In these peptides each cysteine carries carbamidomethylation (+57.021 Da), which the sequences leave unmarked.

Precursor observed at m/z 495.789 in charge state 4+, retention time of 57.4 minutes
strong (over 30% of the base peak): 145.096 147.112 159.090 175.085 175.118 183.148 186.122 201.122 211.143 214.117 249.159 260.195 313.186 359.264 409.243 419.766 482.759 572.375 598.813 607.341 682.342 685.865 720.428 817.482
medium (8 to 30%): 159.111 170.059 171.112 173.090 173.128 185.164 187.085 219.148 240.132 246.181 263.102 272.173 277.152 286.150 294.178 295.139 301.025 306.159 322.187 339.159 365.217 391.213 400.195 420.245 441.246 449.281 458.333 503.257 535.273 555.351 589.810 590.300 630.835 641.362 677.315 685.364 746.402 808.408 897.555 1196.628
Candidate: KQGVKEPNTVDIVNVVLK - 90%
Monoisotopic mass: 1979.1415 Da | Matched intensity: 28% | Protein match: Xaa-Pro aminopeptidase (pepP, A0A0K2GFL6) | Protein positions: 80-97 | Species: Nitrospira moscoviensis | Stretches of unproven order: K1-N8, T9-D11, I12-V13
Explained peaks: {"y(1)": 147.112, "b(2)-NH3": 240.132, "y(2)": 260.195, "int VNV": 313.186, "y(3)": 359.264, "b(8)++": 441.246, "y(4)": 458.333, "b(9)-H2O++": 482.759, "y(5)-NH3": 555.351, "y(5)": 572.375, "b(11)-H2O++": 589.810, "b(11)-NH3++": 590.300, "b(11)++": 598.813, "b(11)": 1196.628}
Looks chimeric with: VHYHGTLIDGTVFDSSVK/4 at m/z 494.50, with y(2) 246.181, b(3) 400.195, y(4) 420.245, y(5) 535.273, y(6) 682.342, b(7) 808.408

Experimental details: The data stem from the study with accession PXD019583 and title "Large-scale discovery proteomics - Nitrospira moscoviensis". The analysed material came from Nitrospira moscoviensis. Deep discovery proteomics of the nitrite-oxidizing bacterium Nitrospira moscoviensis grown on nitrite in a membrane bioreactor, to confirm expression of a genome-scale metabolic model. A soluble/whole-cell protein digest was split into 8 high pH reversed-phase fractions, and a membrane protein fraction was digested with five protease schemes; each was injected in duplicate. The sample: run type: fraction series; strain: M-1; genome: NZ_CP011801.1; material: cells; medium: NOB mineral salts medium with nitrite; setting: membrane bioreactor, steady state; extract: soluble protein fraction, high pH reversed-phase fractionated; fraction: high pH fraction 5. Digestion of the proteins employed trypsin. The instrument was Q Exactive.